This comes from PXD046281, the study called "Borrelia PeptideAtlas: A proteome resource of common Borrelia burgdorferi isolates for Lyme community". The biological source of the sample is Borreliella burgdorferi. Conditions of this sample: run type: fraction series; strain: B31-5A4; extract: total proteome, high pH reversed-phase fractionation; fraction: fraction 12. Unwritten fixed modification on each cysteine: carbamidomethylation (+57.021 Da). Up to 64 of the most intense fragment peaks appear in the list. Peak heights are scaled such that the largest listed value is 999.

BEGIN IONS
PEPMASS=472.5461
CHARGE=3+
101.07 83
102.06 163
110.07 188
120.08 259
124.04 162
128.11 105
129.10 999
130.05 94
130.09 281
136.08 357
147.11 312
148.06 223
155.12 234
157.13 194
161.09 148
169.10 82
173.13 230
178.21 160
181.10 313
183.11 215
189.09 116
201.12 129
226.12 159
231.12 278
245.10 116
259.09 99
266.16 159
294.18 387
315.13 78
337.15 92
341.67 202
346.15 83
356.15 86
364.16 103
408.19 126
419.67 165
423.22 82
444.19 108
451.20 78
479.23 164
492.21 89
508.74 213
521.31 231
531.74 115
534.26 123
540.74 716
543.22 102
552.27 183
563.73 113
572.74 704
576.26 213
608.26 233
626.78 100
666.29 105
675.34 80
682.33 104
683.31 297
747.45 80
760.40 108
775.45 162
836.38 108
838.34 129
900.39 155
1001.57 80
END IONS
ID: not identified